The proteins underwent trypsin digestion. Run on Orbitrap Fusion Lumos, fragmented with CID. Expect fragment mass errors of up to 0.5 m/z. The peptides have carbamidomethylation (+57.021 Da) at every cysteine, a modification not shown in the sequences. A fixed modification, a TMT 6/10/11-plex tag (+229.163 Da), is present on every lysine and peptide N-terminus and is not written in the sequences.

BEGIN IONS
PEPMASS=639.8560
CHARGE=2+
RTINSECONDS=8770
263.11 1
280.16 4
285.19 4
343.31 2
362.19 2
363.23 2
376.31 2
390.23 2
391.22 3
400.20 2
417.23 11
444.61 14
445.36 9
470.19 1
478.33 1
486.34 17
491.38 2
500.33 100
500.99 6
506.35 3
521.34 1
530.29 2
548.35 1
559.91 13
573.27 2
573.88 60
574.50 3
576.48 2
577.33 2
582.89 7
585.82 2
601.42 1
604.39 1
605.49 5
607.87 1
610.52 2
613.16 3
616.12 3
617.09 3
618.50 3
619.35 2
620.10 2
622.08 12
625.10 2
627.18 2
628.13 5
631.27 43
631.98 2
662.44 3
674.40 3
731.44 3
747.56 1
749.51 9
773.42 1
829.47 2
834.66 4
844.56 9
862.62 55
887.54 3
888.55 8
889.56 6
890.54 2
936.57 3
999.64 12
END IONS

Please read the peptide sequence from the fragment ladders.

Precursor m/z 639.8560, charge 2+, neutral mass 1277.697 Da.

y series, reading in from the C-terminus, initial value water plus a proton (19.018):
y2 280.16: +261.14 = possibly C(+57.02) + T, or F + N, or M(+15.99) + N
y3 417.23: +137.07 = H
y? 674.40: +257.17 = possibly A + W, or C(+57.02) + P, or E + Q, or R + T
y? 936.57: +262.17 = possibly D + F, or D + M(+15.99), or M + M, or V + Y
Final y -> MH+: 342.13 = L/I with the terminal +229.16

b series | from N-terminus | start H+ (1.007):
b2 506.35: +505.34 = possibly E + F, or E + M(+15.99), or L/I + Y, after taking off the terminal +229.16
b3 605.49: +99.14 = V
b4 662.44: +56.95 = G
b5 749.51: +87.07 = S
b6 862.62: +113.11 = L/I
b7 999.64: +137.02 = H
Going from the last b ion to the whole peptide (MH+ minus water): 261.05 = possibly C(+57.02) + T, or F + N, or M(+15.99) + N

From b 506.35, y 936.57 and the neutral mass: 163.21 = Y

Reading, N- to C-terminus: LYVGSLH{261.14} (unresolved stretches are given as masses). Mass does not tell L from I, so L stands for either.

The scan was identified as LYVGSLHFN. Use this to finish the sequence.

FN weighs 261.111, for the gap of 261.14.
The peptide's calculated mass is 1277.697 Da.

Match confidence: high, 99%
Peak identities: y2 (280.16), y3 (417.23), b7++ (500.33), b2 (506.35), b8++ (573.88), b3 (605.49), prec-H2O++ (631.27), b4 (662.44), y6 (674.40), b5-H2O (731.44), b5 (749.51), a6 (834.66), b6-H2O (844.56), b6 (862.62), y8 (936.57), b7 (999.64)